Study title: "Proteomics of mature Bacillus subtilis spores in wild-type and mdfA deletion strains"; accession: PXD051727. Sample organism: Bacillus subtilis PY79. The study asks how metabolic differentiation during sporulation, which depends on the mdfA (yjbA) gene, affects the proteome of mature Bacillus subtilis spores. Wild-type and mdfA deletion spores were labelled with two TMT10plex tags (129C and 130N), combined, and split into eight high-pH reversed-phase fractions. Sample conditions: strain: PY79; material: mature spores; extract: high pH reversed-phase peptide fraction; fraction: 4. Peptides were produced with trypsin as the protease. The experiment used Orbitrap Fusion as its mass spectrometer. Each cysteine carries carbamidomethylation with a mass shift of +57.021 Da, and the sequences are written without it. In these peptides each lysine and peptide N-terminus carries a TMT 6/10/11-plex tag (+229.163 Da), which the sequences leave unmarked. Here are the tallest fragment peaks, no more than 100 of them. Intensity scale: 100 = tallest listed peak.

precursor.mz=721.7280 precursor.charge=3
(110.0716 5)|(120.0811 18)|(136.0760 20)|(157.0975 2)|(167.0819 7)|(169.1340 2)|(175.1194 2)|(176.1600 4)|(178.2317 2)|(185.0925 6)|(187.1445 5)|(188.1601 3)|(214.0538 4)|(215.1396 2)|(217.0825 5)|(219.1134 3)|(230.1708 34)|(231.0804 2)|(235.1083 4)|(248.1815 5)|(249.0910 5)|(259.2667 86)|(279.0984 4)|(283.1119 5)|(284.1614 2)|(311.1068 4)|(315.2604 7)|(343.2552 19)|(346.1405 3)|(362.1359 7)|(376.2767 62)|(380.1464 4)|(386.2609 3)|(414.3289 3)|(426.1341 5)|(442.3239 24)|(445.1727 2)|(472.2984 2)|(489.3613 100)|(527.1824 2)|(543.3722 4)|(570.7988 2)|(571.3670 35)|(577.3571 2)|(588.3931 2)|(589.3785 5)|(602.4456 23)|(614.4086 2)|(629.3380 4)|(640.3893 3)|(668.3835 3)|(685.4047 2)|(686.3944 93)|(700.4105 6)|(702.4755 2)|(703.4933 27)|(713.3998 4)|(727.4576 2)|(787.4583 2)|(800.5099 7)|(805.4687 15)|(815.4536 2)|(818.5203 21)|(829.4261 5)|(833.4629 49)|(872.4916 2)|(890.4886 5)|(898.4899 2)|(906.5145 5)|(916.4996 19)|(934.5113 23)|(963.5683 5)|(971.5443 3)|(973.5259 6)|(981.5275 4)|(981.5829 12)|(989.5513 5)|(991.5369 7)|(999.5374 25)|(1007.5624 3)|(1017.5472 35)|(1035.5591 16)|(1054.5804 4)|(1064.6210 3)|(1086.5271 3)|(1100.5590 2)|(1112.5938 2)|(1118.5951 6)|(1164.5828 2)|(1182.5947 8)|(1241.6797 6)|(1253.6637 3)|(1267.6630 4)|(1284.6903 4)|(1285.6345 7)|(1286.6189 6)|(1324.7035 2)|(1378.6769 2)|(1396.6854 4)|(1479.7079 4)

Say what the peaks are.
y1 = 376.2767, y2 = 489.3613, y3 = 602.4456, y4 = 703.4933, y5 = 818.5203, y6 = 981.5829, b1 = 343.2552, b2 = 442.3239, b3 = 571.3670, b4 = 686.3944, b5 = 833.4629, b6 = 934.5113, b7 = 1035.5591, b8 = 1182.5947, y5-H2O = 800.5099, y6-H2O = 963.5683, y7-CH4SO = 1064.6210, b4-H2O = 668.3835, b5-H2O = 815.4536, b6-H2O = 916.4996, b7-H2O = 1017.5472, b8-CH4SO = 1118.5951, b8-H2O = 1164.5828, b10-CH4SO = 1396.6854, a1 = 315.2604, a2 = 414.3289, a3 = 543.3722, a5 = 805.4687, a6 = 906.5145, a7 = 1007.5624, internal TI-CO = 187.1445, internal TI = 215.1396, internal DT = 217.0825, internal TM[Oxidation]-H2O = 231.0804, internal TM[Oxidation] = 249.0910, internal YD = 279.0984, internal M[Oxidation]Y-CO = 283.1119, internal M[Oxidation]Y = 311.1068, internal YDT-H2O = 362.1359, internal YDT = 380.1464, internal M[Oxidation]YD = 426.1341, internal TM[Oxidation]YD = 527.1824, immonium F = 120.0811, immonium Y = 136.0760, tag ion = 230.1708

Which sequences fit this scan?
1. LVEN[Deamidated]FTTM[Oxidation]YDTILK, near certain

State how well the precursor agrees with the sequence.
The expected m/z is 721.7268, making the error +1.6 ppm.

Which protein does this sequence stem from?
Large ribosomal subunit protein uL1 (rplA, Q06797), residues 185 to 198.

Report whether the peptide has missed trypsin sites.
There are none.

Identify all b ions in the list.
b1, b2, b3, b4, b5, b6, b7 and b8.